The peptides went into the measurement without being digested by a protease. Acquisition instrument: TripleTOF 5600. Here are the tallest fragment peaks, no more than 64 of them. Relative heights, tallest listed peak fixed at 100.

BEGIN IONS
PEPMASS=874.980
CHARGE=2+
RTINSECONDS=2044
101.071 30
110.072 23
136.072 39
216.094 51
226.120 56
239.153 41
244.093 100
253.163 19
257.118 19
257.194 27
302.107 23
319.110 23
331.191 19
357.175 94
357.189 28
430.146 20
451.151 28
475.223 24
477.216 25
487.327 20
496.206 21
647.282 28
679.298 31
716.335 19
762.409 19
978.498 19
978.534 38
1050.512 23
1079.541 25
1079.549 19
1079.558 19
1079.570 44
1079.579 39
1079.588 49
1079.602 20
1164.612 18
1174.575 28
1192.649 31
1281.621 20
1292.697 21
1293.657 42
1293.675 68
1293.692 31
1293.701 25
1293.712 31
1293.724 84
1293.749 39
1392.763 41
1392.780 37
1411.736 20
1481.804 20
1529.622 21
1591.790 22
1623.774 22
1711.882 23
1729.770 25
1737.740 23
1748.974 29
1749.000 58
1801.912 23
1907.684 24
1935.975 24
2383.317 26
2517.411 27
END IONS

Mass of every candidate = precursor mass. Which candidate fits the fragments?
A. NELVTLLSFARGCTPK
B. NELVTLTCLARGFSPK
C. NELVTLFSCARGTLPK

B

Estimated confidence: 99%
Peaks accounted for:
a2	216.09
b2	244.09
y3	331.19
b3	357.18
y7	762.41
y9	978.53
y10	1079.57
y11	1192.65
y12	1293.70
y13	1392.76